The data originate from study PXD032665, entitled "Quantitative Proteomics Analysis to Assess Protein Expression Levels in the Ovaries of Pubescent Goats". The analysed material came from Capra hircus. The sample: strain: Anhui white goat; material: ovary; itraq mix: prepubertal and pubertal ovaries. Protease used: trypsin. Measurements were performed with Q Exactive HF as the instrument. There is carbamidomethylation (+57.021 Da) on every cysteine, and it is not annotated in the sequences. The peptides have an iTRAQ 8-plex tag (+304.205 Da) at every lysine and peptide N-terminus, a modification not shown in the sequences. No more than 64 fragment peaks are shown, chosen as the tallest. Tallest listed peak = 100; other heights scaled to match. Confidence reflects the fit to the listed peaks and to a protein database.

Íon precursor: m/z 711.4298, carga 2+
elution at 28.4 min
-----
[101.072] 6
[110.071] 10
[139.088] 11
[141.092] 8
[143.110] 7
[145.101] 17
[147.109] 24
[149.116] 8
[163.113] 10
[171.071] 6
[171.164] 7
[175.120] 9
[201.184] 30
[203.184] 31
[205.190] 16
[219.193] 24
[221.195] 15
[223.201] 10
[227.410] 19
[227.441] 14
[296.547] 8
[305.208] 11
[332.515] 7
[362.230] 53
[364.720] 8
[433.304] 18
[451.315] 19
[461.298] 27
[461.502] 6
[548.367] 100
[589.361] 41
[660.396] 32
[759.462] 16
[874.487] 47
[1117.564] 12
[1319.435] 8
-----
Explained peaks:
* 305.208 = intact tag
* 362.230 = b1
* 433.304 = a2
* 451.315 = y1
* 461.298 = b2
* 548.367 = y2
* 589.361 = b3
* 660.396 = b4
* 759.462 = b5
* 874.487 = b6
Peptide matches: {"GVQAVDPK": 0.99}
Modifications: only the fixed ones
Elemental formula: C49[13C]14H108N16[15N]2O18
Share of listed intensity explained: 52%
Cleavages seen: 7 of 7
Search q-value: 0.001
Source protein: Serine hydroxymethyltransferase (SHMT2, A0A452DPN1)
Position in protein: 293-300
Taxon: Capra hircus
Neutral mass: 1420.845 Da
Order not shown by the fragments: none